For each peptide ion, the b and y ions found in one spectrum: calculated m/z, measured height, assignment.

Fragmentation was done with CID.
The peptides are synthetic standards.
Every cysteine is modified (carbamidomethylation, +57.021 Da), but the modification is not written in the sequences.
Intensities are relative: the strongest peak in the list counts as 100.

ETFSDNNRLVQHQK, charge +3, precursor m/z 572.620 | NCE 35
231.098 12 b2+
270.648 1 y4++
275.171 7 y2+
320.182 2 y5++
376.724 5 y6++
378.166 2 b3+
412.230 6 y3+
454.775 4 y7++
482.710 1 b8++
511.796 4 y8++
540.289 32 y4+
568.818 7 y9++
580.225 6 b5+
626.331 64 y10++
639.357 16 y5+
652.815 4 b11++
669.847 100 y11++
694.268 1 b6+
721.345 1 b12++
743.381 98 y12++
752.441 3 y6+
785.374 10 b13++
808.311 1 b7+

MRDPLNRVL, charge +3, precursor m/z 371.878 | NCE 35
132.102 3 y1+
144.578 1 b2++
194.139 1 y3++
202.092 1 b3++
231.170 1 y2+
250.618 6 b4++
251.161 6 y4++
288.149 1 b2+
307.160 26 b5++
356.229 12 y6++
364.181 3 b6++
387.271 5 y3+
403.176 6 b3+
413.743 1 y7++
442.232 3 b7++
491.766 19 b8++
491.793 19 y8++
500.229 21 b4+
501.314 100 y4+
613.313 2 b5+
614.398 1 y5+
711.451 1 y6+

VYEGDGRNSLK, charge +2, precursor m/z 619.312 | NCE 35
260.197 3 y2+
263.139 18 b2+
337.701 24 y6++
347.229 5 y3+
389.180 1 b7++
392.182 9 b3+
395.214 2 y7++
423.725 26 y8++
449.203 3 b4+
461.272 8 y4+
488.246 62 y9++
489.717 5 b9++
546.259 10 b10++
564.230 21 b5+
569.778 100 y10++
621.251 1 b6+
674.394 61 y6+
777.353 6 b7+
789.421 10 y7+
846.443 50 y8+
891.396 7 b8+
975.485 64 y9+
978.428 18 b9+
1091.512 49 b10+
1138.549 4 y10+

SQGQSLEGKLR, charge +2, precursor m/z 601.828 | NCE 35
175.119 4 y1+
216.098 23 b2+
273.119 8 b3+
288.203 18 y2+
301.685 1 y5++
358.227 1 y6++
401.178 10 b4+
401.743 10 y7++
416.298 7 y3+
458.230 2 b9++
465.772 5 y8++
473.319 67 y4+
488.210 4 b5+
494.283 84 y9++
558.312 17 y10++
602.362 1 y5+
715.446 36 y6+
730.337 6 b7+
787.358 3 b8+
802.478 87 y7+
915.453 5 b9+
930.537 15 y8+
987.558 100 y9+
1028.537 14 b10+

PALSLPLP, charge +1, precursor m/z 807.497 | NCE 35
282.181 8 b3+
326.207 27 y3+
369.213 14 b4+
439.292 11 y4+
482.297 94 b5+
526.324 6 y5+
579.350 24 b6+
639.408 6 y6+
692.434 100 b7+
710.445 3 y7+

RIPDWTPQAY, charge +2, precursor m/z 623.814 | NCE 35
182.081 2 y1+
253.118 6 y2+
270.192 5 b2+
367.245 1 b3+
381.177 1 y3+
385.203 1 b6++
433.730 1 b7++
478.230 51 y4+
482.272 4 b4+
497.759 3 b8++
533.277 100 b9++
579.277 15 y5+
668.352 16 b5+
765.357 2 y6+
769.399 57 b6+
866.452 1 b7+
880.384 1 y7+
977.436 9 y8+
994.510 15 b8+
1065.548 7 b9+
1090.520 1 y9+

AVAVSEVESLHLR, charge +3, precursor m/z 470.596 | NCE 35
171.113 28 b2+
175.119 1 y1+
213.135 1 y3++
242.150 14 b3+
288.203 1 y2+
313.193 9 y5++
341.218 11 b4+
377.714 1 y6++
425.262 2 y3+
427.248 4 y7++
428.250 4 b5+
491.769 13 y8++
535.285 100 y9++
538.346 1 y4+
557.293 1 b6+
561.793 1 b11++
584.820 70 y10++
618.335 1 b12++
625.378 1 y5+
656.361 1 b7+
669.872 2 y12++
754.421 1 y6+
785.404 1 b8+
853.489 1 y7+
872.436 1 b9+
982.532 1 y8+
985.520 1 b10+
1069.564 1 y9+
1122.579 1 b11+

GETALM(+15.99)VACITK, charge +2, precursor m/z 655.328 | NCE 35
187.071 1 b2+
248.160 15 y2+
288.119 5 b3+
346.194 1 y6++
359.156 6 b4+
361.245 12 y3+
419.712 1 y7++
472.240 14 b5+
476.254 8 y8++
511.772 4 y9++
521.275 100 y4+
562.296 49 y10++
592.312 49 y5+
619.276 16 b6+
626.817 2 y11++
691.381 39 y6+
718.344 22 b7+
789.381 55 b8+
838.416 63 y7+
949.412 14 b9+
951.500 40 y8+
1022.537 17 y9+
1062.496 26 b10+
1123.585 6 y10+
1163.543 36 b11+

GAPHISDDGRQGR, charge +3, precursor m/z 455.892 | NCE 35
129.066 1 b2+
175.119 1 y1+
180.603 1 y3++
182.092 1 b4++
226.119 1 b3+
232.140 1 y2+
258.654 1 y4++
282.150 1 b6++
287.164 100 y5++
339.664 1 b7++
344.678 25 y6++
360.199 1 y3+
363.178 2 b4+
397.177 1 b8++
402.191 1 y7++
445.707 12 y8++
476.262 3 b5+
502.249 24 y9++
516.300 1 y4+
563.294 1 b6+
570.779 21 y10++
573.322 1 y5+
596.279 1 b12++
619.305 30 y11++
678.321 7 b7+
688.349 1 y6+
793.348 17 b8+
803.375 1 y7+
850.369 1 b9+
890.407 1 y8+
1003.492 1 y9+
1006.470 1 b10+